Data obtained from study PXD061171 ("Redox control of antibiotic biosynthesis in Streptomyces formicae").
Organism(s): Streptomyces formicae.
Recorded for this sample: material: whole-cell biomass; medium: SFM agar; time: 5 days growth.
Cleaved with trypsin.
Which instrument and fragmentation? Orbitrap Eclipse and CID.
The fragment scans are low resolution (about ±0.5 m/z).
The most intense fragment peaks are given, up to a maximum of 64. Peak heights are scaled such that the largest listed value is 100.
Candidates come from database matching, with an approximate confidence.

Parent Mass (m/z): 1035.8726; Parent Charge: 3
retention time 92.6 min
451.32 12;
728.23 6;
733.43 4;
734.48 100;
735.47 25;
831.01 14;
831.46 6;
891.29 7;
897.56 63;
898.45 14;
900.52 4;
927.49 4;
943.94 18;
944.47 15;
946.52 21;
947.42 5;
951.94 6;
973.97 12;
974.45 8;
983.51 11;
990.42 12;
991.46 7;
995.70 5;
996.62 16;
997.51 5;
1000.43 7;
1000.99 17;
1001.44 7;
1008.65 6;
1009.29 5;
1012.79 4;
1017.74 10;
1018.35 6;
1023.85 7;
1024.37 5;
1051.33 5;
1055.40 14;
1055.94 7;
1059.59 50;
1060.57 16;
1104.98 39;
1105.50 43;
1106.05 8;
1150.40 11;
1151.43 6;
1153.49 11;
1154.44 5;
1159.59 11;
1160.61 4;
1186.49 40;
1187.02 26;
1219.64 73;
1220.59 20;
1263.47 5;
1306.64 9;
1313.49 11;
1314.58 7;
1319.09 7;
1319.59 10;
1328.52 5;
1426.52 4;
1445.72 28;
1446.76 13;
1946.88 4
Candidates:
#1 [+304.2071]-NEIEGVLC[+57.0215]PEPEGAFYVYPSVK[+304.2071]: very likely
Mods: a TMTpro tag on the N-terminus, carbamidomethylation on C8 and a TMTpro tag on K22
Precursor error: -2.1 ppm
Matched intensity: 66%
Backbone bonds with an ion: 10 of 21
Protein: Aminotransferase (KY5_4777c, A0A291QEE0)
Protein positions: 330-351
Species: Streptomyces formicae
Precursor neutral mass: 3104.596 Da
Ion assignments:
451.32: y1
734.48: y4
735.47: y4 iso1
831.01: y12^2
897.56: y5
898.45: y5 iso1
900.52: b14^2
943.94: y14^2
946.52: b6
947.42: b6 iso1
973.97: b15^2
996.62: y6
997.51: y6 iso1
1055.40: b16^2
1059.59: b7
1060.57: b7 iso1
1105.50: b17^2
1159.59: y7
1160.61: y7 iso1
1186.49: b18^2
1219.64: b8
1220.59: b8 iso1
1306.64: y8
1319.09: b21-H2O^2
1445.72: b10
1446.76: b10 iso1
1946.88: b15